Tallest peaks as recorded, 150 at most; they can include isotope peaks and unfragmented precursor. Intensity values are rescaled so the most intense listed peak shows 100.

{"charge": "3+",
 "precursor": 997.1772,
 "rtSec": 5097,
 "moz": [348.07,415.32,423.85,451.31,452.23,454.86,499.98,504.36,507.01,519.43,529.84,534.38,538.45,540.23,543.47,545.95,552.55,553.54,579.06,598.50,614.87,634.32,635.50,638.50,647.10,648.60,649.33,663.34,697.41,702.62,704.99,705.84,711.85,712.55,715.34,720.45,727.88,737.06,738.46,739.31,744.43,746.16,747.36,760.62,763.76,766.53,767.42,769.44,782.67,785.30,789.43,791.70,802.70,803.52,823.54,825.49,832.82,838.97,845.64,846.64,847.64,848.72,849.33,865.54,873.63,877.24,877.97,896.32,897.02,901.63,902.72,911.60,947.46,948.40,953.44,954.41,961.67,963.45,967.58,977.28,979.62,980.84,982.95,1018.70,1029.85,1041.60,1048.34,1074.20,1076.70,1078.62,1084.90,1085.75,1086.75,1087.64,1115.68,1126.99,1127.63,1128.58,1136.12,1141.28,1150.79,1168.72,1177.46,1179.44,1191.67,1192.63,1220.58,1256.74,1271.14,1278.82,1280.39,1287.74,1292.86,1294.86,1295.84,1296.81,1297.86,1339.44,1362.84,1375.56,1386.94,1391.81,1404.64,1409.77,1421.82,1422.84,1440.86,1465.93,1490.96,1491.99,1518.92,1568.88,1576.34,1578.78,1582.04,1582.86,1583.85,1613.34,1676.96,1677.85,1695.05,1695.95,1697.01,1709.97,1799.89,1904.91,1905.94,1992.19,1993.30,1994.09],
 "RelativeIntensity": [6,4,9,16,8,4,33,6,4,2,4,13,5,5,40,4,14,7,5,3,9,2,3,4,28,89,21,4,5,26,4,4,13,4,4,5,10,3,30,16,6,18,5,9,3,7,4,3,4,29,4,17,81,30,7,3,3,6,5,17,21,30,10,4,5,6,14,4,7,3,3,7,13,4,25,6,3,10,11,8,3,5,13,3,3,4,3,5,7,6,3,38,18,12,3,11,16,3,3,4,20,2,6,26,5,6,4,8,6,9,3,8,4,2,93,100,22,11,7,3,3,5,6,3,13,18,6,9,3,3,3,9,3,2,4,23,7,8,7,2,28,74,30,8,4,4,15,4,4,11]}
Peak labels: 451.31 (y1); 552.55 (y2); 738.46 (y4); 901.63 (y5); 499.98 (y6^2); 1085.75 (y7); 543.47 (y7^2); 1295.84 (y9); 648.60 (y9^2); 704.99 (y10^2); 1568.88 (y11); 785.30 (y11^2); 519.43 (b2); 634.32 (b3); 846.64 (b5); 423.85 (b5^2); 947.46 (b6); 1076.70 (b7); 1191.67 (b8); 1292.86 (b9); 647.10 (b9^2); 1421.82 (b10); 711.85 (b10^2); 791.70 (b11^2); 1695.05 (b12); 953.44 (b14^2); 1992.19 (b15); 1126.99 (b17^2); 1278.82 (y9-NH3); 702.62 (b10-H2O^2); 553.54 (y2+i); 739.31 (y4+i); 948.40 (b6+i); 1086.75 (y7+i); 1993.30 (b15+i)
Peptide call: [+304.2071]-DVDLVTEDTEC[+57.0215]LPLSPYGETK[+304.2071] (99%)
Modifications: a TMTpro tag on the N-terminus, carbamidomethylation on C11 and a TMTpro tag on K21
Elemental formula: C118[13C]14H211N25[15N]4O46S
Intensity explained: 39%
Backbone bonds with an ion: 16 of 20
Protein match: UDP-glucose 4-epimerase (galE, A0A5P2AVK3)
Residues: 125-145
Stretches of unproven order: D1-V2, L4-V5, P13-L14, G18-E19

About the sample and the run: Sample origin: Streptomyces venezuelae. Sample conditions: strain: NRRL B-65442; material: mycelium from agar colonies; time: 5 days; mixed channels: wild type and mtrA deletion, each on MYM agar and R2YE agar; genome: NZ_CP018074.1. The proteins had been digested by trypsin. Fragment spectra were generated by CID and measured on Orbitrap Eclipse. Expect fragment mass errors of up to 0.5 m/z.